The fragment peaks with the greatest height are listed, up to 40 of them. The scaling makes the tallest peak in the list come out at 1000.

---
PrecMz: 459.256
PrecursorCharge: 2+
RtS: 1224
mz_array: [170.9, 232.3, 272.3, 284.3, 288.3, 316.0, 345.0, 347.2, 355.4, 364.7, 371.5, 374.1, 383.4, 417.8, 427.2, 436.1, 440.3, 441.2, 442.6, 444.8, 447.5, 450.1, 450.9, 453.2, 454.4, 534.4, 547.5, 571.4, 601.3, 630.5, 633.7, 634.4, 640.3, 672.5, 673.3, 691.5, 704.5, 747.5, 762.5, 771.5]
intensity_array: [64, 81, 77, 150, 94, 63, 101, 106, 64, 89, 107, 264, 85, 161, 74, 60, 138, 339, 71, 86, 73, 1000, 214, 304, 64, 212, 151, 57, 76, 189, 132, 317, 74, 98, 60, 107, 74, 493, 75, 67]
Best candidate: AVISSIDGR (high)
Mods: none
Elemental formula: C38H68N12O14
Calculated monoisotopic mass: 916.4978 Da
Share of listed intensity explained: 38%
Observed mass: 916.497 Da
Order not shown by the fragments: A1-V2, S4-I6, G8-R9
Matched peaks: y2 = 232.3, b3 = 284.3, y3 = 347.2, b5-H2O = 440.3, precursor-H2O(2+) = 450.1, b6 = 571.4, y6 = 634.4, y7 = 747.5

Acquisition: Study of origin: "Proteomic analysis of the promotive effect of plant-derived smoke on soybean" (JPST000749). The digestion used trypsin. Spectrometer: LTQ Orbitrap. Fragment tolerance: 0.5 m/z.